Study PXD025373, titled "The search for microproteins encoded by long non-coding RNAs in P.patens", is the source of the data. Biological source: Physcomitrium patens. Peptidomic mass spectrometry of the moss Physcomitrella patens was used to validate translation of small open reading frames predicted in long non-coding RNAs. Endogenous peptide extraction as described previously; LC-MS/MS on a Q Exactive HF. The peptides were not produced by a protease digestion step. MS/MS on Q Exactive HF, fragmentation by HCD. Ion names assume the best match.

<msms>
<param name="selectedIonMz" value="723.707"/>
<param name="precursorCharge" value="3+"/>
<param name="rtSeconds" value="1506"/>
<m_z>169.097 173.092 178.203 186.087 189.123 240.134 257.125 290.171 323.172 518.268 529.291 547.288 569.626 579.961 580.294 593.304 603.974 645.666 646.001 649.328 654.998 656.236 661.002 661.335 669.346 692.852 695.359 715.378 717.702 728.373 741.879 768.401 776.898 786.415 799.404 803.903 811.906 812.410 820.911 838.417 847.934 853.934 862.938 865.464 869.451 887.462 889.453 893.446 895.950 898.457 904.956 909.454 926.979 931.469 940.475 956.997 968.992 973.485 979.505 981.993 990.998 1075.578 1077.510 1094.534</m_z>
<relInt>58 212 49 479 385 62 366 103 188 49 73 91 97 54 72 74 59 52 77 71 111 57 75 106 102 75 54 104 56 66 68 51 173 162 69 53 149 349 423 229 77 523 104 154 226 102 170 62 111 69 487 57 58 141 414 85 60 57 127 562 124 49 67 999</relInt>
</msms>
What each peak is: 189.12 [y2+] | 290.17 [y3+] | 1075.58 [y11+] | 957.00 [y19++] | 186.09 [b2+] | 257.13 [b3+] | 695.36 [b7+] | 865.46 [b9+] | 979.51 [b10+] | 1094.53 [b11+] | 741.88 [b14++] | 820.91 [b16++] | 904.96 [b18++] | 940.48 [b19++] | 991.00 [b20++] | 1077.51 [b11-NH3+] | 811.91 [b16-H2O++] | 895.95 [b18-H2O++] | 931.47 [b19-H2O++] | 981.99 [b20-H2O++] | 717.70 [p-H2O+++] | 169.10 [int AP] | 173.09 [int AT] | 240.13 [int PAA] | 547.29 [int PKYGT]
Likeliest peptide: ANAPGQRAVNDPKYGTPAATAV
Certainty: firm
Modifications: none
Molecular formula: C93H149N29O31
Calculated mass: 2168.0974 Da
Backbone bonds with an ion: 11 of 21
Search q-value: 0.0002
Protein: Uncharacterized protein (LOC112281375, A9SPV7)
Location: 153-174
Taxon: Physcomitrium patens
Measured neutral mass: 2168.099 Da